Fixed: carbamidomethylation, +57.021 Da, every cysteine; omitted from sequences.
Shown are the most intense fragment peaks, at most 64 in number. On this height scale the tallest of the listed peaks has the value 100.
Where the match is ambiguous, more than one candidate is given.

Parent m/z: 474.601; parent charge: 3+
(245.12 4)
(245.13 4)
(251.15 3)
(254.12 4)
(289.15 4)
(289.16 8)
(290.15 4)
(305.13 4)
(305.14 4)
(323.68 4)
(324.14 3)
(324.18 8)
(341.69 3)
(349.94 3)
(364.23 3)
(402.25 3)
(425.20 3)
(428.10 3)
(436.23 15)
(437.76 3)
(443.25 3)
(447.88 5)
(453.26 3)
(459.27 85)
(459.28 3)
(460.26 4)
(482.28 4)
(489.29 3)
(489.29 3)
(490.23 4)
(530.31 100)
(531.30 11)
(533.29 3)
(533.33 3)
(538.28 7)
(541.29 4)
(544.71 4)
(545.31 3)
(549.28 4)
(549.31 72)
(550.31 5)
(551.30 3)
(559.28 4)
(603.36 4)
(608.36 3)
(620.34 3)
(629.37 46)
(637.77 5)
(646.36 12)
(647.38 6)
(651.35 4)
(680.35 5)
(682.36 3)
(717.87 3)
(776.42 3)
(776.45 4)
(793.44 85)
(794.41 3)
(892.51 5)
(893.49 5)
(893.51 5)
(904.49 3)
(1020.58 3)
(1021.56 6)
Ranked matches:
1. NAHIIPFVAGIGGR | very high, 99%
Elemental formula: C65H104N20O16; Calculated mass: 1420.7939 Da; Explained intensity: 74%; Bond coverage: 8 of 13; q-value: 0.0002; Source protein: Ketoisovalerate oxidoreductase subunit VorA (NEF87_002421, A0ABY6HRK0); Species: Candidatus Lokiarchaeum; Observed mass: 1420.781 Da; Residues the ladder does not order: N1-I4, G12-R14
Peak assignments:
245.13 int PF
289.16 y3
305.14 b3-H2O
323.68 b6++
402.25 y4
436.23 b4
437.76 b8-H2O++
459.27 y5
482.28 b9++
530.31 y6
531.30 b5-H2O
549.31 b5
629.37 y7
646.36 b6
776.42 b7-NH3
776.45 y8
793.44 b7
892.51 b8
893.51 b8 M+1
1020.58 b10

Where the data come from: The sample analysed here came from Candidatus Lokiarchaeum ossiferum. Experimental condition: material: formaldehyde-crosslinked cell lysate; treatment: IgG beads (control); extract: immunoprecipitation, on-bead digest. Proteolysis: trypsin. The experiment used timsTOF HT as its mass spectrometer.